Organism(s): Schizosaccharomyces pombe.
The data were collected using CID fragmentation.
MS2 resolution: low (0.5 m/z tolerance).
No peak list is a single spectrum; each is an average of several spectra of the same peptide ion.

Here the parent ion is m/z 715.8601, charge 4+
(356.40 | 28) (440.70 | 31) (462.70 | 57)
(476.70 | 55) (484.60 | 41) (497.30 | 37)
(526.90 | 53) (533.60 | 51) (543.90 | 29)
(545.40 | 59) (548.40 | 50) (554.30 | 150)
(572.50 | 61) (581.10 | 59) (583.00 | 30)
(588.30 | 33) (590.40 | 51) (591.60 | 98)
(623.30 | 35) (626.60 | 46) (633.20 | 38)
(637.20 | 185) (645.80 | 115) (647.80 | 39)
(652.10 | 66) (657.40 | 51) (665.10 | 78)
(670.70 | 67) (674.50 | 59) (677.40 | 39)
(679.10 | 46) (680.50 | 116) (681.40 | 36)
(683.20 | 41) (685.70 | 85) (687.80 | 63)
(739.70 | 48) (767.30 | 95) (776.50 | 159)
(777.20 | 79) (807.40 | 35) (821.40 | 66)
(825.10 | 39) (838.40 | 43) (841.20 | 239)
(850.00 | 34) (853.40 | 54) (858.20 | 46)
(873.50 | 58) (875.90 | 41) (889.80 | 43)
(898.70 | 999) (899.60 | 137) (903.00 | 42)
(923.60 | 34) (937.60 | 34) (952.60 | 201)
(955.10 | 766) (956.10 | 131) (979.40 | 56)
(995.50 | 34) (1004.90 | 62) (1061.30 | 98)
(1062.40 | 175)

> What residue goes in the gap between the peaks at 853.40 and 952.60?
The residue mass of valine (V) is 99.07, which matches the gap of 99.20.

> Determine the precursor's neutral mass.
2859.411 Da, where the mass equals 4 times (m/z − 1.00728).

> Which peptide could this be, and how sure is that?
GKPDEVINVIDEYVEQGHFLM(ox)NIGK
Chance of being right: 0.99

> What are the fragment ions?
637.20 → y(16)+++
767.30 → y(13)-H2O++
776.50 → y(13)++
838.40 → y(7)
841.20 → y(14)++
853.40 → b(8)
898.70 → y(15)++
952.60 → b(9)
955.10 → y(16)++
1061.30 → y(18)++

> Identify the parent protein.
Probable catechol O-methyltransferase 2 (SPBPB21E7.04c, Q8NKC1), residues 56 to 80.